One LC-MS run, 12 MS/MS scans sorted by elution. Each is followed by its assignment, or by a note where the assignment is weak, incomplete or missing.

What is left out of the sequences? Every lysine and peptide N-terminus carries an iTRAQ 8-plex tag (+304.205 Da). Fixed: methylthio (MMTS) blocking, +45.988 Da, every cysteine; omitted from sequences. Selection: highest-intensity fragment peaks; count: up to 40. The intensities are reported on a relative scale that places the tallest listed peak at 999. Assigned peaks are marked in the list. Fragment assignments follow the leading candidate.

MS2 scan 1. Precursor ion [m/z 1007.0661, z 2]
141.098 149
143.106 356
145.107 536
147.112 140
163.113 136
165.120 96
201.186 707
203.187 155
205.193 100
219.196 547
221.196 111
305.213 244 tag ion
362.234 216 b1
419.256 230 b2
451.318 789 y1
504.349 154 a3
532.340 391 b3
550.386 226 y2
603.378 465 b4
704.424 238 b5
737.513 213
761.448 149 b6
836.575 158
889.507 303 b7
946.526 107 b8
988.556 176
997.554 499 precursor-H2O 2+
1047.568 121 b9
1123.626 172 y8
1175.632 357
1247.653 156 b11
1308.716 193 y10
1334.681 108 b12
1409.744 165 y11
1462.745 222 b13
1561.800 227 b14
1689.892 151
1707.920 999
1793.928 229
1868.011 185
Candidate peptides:
1) GGLATGQGTEASQVK with an M+1 precursor, probability 0.99
Mods: only the fixed ones
Theoretical neutral mass: 2011.1159 Da
Cleavages seen: 13 of 14
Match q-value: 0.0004

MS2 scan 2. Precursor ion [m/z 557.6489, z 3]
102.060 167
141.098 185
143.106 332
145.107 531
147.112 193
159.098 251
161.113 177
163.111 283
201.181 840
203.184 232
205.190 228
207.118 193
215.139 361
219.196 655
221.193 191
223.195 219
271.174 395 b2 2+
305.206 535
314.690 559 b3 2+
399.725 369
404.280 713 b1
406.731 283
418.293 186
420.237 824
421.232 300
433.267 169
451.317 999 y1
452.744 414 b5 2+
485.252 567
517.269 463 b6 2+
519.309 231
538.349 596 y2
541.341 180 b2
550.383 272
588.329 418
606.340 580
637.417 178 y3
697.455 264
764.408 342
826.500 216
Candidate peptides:
1) VHSFEEVSK with an M+1 precursor, probability 0.99
Mods: only the fixed ones
Theoretical neutral mass: 1668.9296 Da
Cleavages seen: 7 of 8
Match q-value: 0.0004

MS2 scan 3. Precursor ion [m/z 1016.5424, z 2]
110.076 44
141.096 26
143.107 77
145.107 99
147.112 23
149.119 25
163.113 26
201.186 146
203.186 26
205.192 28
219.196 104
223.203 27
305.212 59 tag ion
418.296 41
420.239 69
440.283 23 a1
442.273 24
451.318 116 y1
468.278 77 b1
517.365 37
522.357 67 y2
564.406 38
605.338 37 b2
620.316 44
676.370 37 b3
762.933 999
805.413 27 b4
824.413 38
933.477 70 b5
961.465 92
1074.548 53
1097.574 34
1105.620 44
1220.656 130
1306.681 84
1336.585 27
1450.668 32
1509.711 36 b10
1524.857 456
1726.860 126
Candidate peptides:
1) YHAEQYGLQDAK with an M+1 precursor, probability 0.90
Mods: only the fixed ones
Theoretical neutral mass: 2030.0683 Da
Cleavages seen: 7 of 11
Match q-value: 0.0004

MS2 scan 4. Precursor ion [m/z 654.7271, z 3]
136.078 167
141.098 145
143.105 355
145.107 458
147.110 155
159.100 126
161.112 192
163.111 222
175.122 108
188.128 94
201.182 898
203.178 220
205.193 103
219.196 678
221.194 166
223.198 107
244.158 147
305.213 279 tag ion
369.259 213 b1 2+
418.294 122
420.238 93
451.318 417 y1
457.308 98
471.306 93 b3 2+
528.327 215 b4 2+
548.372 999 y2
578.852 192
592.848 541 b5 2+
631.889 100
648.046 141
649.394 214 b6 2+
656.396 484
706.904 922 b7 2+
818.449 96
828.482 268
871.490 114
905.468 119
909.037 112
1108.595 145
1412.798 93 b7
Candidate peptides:
1) KGFNEIDPK with an M+2 precursor, probability 0.99
Mods: only the fixed ones
Theoretical neutral mass: 1959.1557 Da
Cleavages seen: 7 of 8
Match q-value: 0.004

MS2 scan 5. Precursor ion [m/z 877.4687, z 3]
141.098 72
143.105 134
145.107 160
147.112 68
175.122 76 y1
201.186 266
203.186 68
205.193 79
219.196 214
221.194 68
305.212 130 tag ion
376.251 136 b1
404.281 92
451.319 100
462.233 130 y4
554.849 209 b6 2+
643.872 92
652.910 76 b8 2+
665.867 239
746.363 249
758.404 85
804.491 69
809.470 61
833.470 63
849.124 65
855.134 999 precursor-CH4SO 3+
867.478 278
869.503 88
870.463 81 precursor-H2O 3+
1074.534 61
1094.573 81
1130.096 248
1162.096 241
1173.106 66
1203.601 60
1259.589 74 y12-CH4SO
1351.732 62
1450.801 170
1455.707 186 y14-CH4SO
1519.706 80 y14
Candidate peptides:
1) AGSVGKPVGQEM(ox)ATLDETGR with an M+3 precursor, probability 0.75

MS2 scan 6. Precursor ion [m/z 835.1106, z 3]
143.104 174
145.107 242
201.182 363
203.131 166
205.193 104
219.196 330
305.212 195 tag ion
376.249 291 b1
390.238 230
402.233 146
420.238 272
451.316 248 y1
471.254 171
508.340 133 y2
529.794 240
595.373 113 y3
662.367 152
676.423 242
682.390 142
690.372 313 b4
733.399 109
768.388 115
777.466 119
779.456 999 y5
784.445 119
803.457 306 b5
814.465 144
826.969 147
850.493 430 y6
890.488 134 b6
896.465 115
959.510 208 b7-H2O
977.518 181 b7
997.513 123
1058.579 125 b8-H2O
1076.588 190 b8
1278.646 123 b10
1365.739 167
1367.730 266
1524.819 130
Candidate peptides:
1) ANAEISSVSDSTSVAPSSGK with an M+1 precursor, probability 0.99
Mods: only the fixed ones
Theoretical neutral mass: 2501.3070 Da
Cleavages seen: 12 of 19
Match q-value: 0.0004

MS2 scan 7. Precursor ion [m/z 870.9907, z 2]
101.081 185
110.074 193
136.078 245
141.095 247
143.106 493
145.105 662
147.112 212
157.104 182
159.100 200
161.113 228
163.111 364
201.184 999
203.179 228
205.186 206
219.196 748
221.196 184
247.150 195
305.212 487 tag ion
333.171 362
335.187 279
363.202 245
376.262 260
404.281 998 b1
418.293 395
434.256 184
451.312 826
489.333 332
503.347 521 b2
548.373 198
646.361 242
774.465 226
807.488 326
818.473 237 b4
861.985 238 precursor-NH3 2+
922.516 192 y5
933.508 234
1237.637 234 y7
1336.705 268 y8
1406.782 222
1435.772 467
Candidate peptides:
1) VVWENDELK with an M+1 precursor, probability 0.80
2) VVWEDNELK with an M+1 precursor, probability 0.20
Two adjacent residues could be the other way round.

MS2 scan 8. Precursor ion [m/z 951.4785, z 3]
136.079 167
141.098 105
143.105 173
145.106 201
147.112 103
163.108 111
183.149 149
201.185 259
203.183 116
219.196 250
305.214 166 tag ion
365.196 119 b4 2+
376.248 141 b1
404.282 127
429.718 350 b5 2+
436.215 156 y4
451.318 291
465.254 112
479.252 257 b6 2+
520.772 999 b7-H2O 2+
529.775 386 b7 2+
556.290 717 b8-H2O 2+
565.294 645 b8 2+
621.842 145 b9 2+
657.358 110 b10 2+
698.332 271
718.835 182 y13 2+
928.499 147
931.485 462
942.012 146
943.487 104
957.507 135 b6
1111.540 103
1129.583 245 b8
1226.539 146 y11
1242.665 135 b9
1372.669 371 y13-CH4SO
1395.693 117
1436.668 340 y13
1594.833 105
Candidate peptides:
1) AHTDEVTAIATPIDNSDM(ox)IVSSSR with an M+2 precursor, probability 0.90
Mods: oxidation on M18
Theoretical neutral mass: 2849.4020 Da
Cleavages seen: 11 of 23
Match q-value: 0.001

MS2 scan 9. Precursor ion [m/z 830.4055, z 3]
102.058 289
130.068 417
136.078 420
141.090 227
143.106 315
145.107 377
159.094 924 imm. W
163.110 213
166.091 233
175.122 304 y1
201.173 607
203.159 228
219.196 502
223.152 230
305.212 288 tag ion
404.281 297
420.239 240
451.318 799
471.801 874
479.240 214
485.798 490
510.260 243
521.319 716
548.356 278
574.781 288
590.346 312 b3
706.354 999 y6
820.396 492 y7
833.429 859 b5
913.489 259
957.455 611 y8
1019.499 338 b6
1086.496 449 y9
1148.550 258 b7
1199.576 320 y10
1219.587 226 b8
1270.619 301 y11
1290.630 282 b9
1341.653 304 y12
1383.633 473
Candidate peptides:
1) GIDENWEAALEHNP(ox)EAFAR, probability 0.70

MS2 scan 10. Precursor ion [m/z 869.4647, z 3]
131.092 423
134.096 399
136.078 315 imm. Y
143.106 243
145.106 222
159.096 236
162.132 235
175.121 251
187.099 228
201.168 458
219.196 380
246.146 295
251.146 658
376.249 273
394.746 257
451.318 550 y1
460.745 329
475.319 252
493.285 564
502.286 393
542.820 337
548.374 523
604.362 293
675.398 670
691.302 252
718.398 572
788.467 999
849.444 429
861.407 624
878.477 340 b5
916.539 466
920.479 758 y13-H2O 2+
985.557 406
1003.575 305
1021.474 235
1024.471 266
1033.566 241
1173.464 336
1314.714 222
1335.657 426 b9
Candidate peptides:
1) ELTTEIDNN(deam)IEQISSYK, probability 0.20
2) ELTTEIDN(deam)NIEQISSYK, probability 0.15
3) WIADKSQVYTQHAYMR with an M+1 precursor, probability 0.10

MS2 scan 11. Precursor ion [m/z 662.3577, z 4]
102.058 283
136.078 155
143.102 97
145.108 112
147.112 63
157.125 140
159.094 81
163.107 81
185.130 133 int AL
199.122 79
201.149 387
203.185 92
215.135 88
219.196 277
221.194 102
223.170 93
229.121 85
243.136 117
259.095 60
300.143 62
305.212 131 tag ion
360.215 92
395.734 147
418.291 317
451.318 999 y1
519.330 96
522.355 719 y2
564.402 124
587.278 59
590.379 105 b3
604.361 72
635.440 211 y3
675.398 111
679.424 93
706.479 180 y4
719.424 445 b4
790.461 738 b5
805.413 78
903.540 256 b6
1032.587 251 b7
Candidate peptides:
1) ITAEALELDGCTLEEALAK with an M+2 precursor, probability 0.99
Mods: only the fixed ones
Theoretical neutral mass: 2643.3961 Da
Cleavages seen: 9 of 18
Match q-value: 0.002

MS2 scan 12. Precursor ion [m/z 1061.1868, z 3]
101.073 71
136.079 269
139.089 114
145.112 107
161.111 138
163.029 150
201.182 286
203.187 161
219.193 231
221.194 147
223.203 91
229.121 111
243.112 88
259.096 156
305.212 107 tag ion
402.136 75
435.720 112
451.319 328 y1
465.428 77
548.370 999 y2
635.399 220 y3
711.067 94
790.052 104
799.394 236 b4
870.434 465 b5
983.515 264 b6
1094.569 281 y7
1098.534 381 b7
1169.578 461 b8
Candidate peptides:
1) SFMEAIDAIDN(deam)GINQYDTDQSPK, probability 0.70
2) SFMEAIDAIDNGIN(deam)QYDTDQSPK, probability 0.15

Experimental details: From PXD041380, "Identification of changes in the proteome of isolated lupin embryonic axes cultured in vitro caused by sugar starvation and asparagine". The study covers Lupinus albus and Lupinus mutabilis. The study asks how sugar starvation and asparagine feeding change the proteome of lupin embryonic axes, with a focus on lipid breakdown, peroxisomes and autophagy. Embryonic axes of white lupin and Andean lupin were isolated from imbibed seeds and cultured for 96 h in the dark on Heller medium with or without 60 mM sucrose, each with or without 35 mM asparagine. Proteins were compared by multiplexed iTRAQ labelling in three independent experiments. Conditions of this sample: material: embryonic axes; time: 96 h in vitro culture; medium: Heller medium. Digestion was done with trypsin. Which instrument? Q Exactive.